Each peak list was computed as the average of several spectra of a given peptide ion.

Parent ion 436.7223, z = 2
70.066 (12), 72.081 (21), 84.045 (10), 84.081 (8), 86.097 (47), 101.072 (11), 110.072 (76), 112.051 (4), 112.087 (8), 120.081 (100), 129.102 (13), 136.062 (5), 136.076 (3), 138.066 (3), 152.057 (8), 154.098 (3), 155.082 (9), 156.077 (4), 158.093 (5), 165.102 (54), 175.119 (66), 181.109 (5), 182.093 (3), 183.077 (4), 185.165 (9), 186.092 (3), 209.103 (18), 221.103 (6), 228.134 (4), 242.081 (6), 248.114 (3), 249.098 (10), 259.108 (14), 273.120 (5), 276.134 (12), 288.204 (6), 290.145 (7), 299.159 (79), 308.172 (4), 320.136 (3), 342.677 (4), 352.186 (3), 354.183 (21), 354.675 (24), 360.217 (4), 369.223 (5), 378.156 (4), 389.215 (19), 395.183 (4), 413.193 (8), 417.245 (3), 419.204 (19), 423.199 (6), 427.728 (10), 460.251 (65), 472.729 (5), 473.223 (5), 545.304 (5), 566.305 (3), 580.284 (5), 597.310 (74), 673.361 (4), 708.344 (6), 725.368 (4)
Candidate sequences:
1. FQHAVDR 99%
Explained intensity: 69%; Order not shown by the fragments: none
Peak identities: 72.081: Imm-V, 84.045: Imm-Q-NH3, 101.072: Imm-Q, 110.072: Imm-H, 112.087: Imm-R-NH3, 120.081: Imm-F, 158.093: y1-NH3, 175.119: y1, 181.109: internal-HA-CO, 209.103: internal-HA, 259.108: b2-NH3, 273.120: y2-NH3, 276.134: b2, 290.145: y2, 299.159: y5++, 308.172: internal-HAV, 354.183: y6-H2O++, 354.675: y6-NH3++, 389.215: y3, 395.183: b3-H2O, 413.193: b3, 423.199: internal-HAVD, 460.251: y4, 580.284: y5-NH3, 597.310: y5, 708.344: y6-NH3, 725.368: y6

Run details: The sample was obtained from Escherichia coli. Fragmentation method: HCD.